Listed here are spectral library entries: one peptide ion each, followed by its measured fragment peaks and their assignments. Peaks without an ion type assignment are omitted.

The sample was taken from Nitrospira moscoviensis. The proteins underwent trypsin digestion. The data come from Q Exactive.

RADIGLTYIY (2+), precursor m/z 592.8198
86.097 100 imm L/I
112.088 3 imm R-NH3
136.076 78 imm Y
182.082 16 y1
197.129 2 int(LT-H2O)
215.140 3 int(LT)
237.124 2 int(TY-CO)
265.119 2 int(TY)
295.166 4 y2
343.171 5 b3
355.204 6 b7-H2O++
513.280 6 b5
598.368 2 a6
626.364 6 b6
699.417 3 a7
709.401 19 b7-H2O
727.411 15 b7
862.480 14 a8
890.474 18 b8
Estimated confidence: almost certain

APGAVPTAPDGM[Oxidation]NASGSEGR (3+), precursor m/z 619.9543
141.102 19 a2
155.082 14 int(PG)
158.093 14 y1-NH3
169.097 18 b2
171.113 11 int(AV)
175.119 45 y1
181.096 17 y3++
213.087 12 int(PD)
226.120 57 b3
232.141 31 y2
269.161 10 a4
297.156 32 b4
325.187 29 int(PGAV)
368.229 49 a5
396.225 41 b5
505.239 41 y5
592.269 100 y6
663.310 32 y7
665.365 19 b8
760.329 19 y8-NH3
777.349 21 y8
Estimated confidence: almost certain